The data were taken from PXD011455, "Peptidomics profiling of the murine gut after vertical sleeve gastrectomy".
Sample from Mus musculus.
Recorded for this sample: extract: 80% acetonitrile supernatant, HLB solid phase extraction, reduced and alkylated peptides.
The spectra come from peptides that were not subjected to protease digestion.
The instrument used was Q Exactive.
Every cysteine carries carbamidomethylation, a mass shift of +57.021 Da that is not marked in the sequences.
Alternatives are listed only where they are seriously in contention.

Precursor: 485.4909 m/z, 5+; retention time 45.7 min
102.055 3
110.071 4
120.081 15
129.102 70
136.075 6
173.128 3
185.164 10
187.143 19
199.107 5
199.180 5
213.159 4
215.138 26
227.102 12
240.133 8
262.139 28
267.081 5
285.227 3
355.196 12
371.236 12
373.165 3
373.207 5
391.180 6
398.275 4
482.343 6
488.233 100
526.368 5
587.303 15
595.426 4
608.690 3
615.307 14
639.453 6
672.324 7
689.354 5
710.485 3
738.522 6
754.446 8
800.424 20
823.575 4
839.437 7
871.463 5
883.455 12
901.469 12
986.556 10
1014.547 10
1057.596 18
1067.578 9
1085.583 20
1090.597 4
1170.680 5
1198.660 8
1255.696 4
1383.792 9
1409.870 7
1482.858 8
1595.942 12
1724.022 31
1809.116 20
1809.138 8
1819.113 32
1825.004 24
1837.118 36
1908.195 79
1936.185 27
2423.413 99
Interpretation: TLRDEGKTIAIGKVLKLVPEKD
Estimated confidence: firm
PTMs: none
Matched intensity: 76%
Bonds covered: 17 of 21
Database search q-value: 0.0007
Stretches of unproven order: T1-L2, D4-E5, I11-G12, K21-D22
Assigned peaks: 102.06 = immonium E | 185.16 = VL-28 internal | 187.14 = a2 | 199.11 = PE-28 internal | 213.16 = VL internal | 215.14 = b2 | 227.10 = PE internal | 262.14 = y2 | 355.20 = PEK internal | 371.24 = b3 | 391.18 = y3 | 398.28 = IGKV internal | 488.23 = y4 | 587.30 = y5 | 615.31 = b5 | 672.32 = b6 | 800.42 = b7 | 883.46 = b8-18 | 901.47 = b8 | 986.56 = a9 | 1014.55 = b9 | 1057.60 = a10 | 1067.58 = b10-18 | 1085.58 = b10 | 1255.70 = b12 | 1383.79 = b13 | 1409.87 = y13 | 1482.86 = b14 | 1595.94 = b15 | 1724.02 = b16 | 1809.12 = y17 | 1819.11 = b17-18 | 1837.12 = b17 | 1908.20 = a18 | 1936.19 = b18 | 2423.41 = precursor